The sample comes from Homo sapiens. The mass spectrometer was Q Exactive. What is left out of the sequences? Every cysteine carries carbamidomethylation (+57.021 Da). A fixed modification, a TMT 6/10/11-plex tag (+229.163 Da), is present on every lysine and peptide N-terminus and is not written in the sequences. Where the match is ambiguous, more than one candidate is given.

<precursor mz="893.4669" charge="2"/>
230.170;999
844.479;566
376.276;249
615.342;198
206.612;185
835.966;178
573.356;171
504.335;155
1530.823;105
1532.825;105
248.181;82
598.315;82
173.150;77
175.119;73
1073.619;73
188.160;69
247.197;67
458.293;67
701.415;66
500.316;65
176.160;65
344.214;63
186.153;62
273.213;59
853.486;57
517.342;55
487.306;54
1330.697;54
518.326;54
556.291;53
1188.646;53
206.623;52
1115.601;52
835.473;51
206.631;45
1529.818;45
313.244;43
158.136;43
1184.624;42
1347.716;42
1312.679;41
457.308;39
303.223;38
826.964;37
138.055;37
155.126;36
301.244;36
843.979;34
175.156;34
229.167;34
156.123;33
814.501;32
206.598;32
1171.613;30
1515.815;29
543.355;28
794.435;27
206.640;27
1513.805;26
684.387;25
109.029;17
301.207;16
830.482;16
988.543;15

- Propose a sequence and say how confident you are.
  NRDASTLQS[Phospho]QK
Match confidence: secure
Other contenders: n/a

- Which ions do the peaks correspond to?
  230.170 -> cleaved tag, 344.214 -> b1, 376.276 -> y1, 487.306 -> y2-17, 500.316 -> b2, 504.335 -> y2, 573.356 -> y3-98, 598.315 -> b3-17, 615.342 -> b3, 701.415 -> y4-98, 814.501 -> y5-98, 844.479 -> precursor-98(2+), 1073.619 -> y8-98, 1115.601 -> b8, 1184.624 -> b9-98, 1188.646 -> y9-98, 1312.679 -> b10-98